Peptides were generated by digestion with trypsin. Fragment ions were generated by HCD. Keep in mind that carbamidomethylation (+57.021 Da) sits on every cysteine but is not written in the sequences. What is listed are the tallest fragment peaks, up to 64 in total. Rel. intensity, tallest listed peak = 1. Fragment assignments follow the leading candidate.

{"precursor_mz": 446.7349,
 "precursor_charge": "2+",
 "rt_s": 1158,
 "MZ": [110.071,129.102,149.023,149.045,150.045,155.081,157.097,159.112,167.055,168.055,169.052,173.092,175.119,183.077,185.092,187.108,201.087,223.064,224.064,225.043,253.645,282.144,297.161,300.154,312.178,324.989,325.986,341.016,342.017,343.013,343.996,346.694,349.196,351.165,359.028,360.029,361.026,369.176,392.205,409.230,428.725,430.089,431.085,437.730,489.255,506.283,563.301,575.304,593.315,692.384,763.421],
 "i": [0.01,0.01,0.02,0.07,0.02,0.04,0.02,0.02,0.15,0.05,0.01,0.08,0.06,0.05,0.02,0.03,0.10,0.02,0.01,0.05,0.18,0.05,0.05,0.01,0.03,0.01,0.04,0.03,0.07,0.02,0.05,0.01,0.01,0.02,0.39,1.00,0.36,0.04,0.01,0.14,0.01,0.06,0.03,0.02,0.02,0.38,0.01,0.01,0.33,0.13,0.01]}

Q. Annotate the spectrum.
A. y1 +R (175.119) | y2 +H (312.178) | y3 +P (409.230) | y4 +P (506.283) | y4++ (253.645) | y5 +S (593.315) | y5++ (297.161) | y6 +V (692.384) | y6++ (346.694) | y7 +A (763.421) | b2 +EA (201.087) | b3 +V (300.154) | y3-NH3 (392.205) | y4-NH3 (489.255) | y5-H2O (575.304) | b2-H2O (183.077) | b3-H2O (282.144) | b4-H2O (369.176) | a2 (173.092) | prec-H2O++ (437.730) | immonium H (110.071)

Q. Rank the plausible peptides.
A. {"EAVSPPHR": "very high, 99%"}

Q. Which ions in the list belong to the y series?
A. y1, y2, y3, y4, y5, y6 and y7.

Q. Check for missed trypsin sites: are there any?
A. None present.